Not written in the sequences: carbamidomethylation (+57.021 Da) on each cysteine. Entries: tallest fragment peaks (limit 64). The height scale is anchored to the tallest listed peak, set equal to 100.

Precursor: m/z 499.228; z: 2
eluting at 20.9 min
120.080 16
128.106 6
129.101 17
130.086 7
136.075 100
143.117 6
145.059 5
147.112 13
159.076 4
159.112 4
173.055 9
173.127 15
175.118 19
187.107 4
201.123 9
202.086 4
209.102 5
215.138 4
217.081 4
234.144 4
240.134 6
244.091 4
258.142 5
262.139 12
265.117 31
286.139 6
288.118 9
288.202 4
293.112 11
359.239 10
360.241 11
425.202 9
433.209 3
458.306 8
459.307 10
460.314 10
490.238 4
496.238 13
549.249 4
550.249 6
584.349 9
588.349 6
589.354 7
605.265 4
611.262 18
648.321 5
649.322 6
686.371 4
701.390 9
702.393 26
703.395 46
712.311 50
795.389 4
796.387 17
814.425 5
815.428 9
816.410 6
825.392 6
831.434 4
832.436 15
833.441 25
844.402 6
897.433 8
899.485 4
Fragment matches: 147.112 -> y1 | 262.139 -> y2 | 425.202 -> y3 | 496.238 -> y4 | 611.262 -> y5 | 712.311 -> y6 | 825.392 -> y7 | 173.055 -> b2 | 286.139 -> b3 | 129.101 -> y1-H2O | 130.086 -> y1-NH3 | 145.059 -> a2 | 258.142 -> a3 | 288.118 -> internal TDA | 136.075 -> immonium Y
Top candidate: DGLTDAYDK
Reliability: high, 99%
Elemental formula: C42H64N10O18; Theoretical neutral mass: 996.4400 Da; Matched intensity: 38%; Bonds covered: 7 of 8; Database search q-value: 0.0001; From protein: Acetyl-CoA acetyltransferase homolog, mitochondrial (kat-1, Q22100); Residues: 164-172; Species: Caenorhabditis elegans; Measured neutral mass: 996.441 Da; Order taken from the database: D1-G2

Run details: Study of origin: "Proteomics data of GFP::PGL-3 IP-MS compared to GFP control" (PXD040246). Organism of origin: Caenorhabditis elegans. Conditions of this sample: material: embryos; treatment: heat stress (26 °C); extract: GFP-Trap immunoprecipitation. Proteolysis was carried out with trypsin. The instrument in this experiment was Orbitrap Exploris 480; ions were fragmented by HCD.